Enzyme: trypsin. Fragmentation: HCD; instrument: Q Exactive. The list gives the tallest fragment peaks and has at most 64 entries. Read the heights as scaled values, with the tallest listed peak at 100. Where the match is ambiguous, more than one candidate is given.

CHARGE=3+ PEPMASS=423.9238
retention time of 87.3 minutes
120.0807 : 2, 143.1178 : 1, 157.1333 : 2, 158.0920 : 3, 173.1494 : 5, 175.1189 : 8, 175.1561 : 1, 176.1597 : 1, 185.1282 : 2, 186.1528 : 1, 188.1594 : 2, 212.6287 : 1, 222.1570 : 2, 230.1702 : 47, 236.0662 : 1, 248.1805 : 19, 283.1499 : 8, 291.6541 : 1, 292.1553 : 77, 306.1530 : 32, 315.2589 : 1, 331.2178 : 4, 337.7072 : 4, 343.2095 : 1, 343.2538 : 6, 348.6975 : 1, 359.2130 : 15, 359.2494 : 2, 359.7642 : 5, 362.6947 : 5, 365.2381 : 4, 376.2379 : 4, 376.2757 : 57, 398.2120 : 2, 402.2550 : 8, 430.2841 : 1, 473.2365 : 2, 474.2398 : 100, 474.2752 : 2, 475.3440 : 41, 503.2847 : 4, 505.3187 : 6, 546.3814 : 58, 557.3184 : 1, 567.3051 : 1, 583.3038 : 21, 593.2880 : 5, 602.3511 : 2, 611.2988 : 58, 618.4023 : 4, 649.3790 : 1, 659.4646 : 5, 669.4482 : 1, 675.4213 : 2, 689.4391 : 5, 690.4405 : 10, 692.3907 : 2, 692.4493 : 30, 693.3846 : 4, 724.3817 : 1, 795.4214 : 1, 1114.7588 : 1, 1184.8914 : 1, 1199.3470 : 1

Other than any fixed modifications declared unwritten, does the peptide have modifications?
Yes, the following: a TMT 6/10/11-plex tag on the N-terminus and a TMT 6/10/11-plex tag on K7.

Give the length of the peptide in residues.
Residue count: 7.

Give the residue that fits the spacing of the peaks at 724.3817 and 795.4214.
The gap equals 71.0397 and corresponds to alanine (A), which has a residue mass of 71.0371.

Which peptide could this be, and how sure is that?
(tmt)-EDHLAVK(tmt) - confident, 99%

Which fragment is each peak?
  376.2757 y(1)
  475.3440 y(2)
  546.3814 y(3)
  659.4646 y(4)
  359.2130 b(1)
  474.2398 b(2)
  611.2988 b(3)
  306.1530 b(3)²⁺
  724.3817 b(4)
  362.6947 b(4)²⁺
  795.4214 b(5)
  398.2120 b(5)²⁺
  359.2494 y(1)-NH3
  593.2880 b(3)-H2O
  331.2178 a(1)
  583.3038 a(3)
  157.1333 int. LA-CO
  185.1282 int. LA
  230.1702 intact tag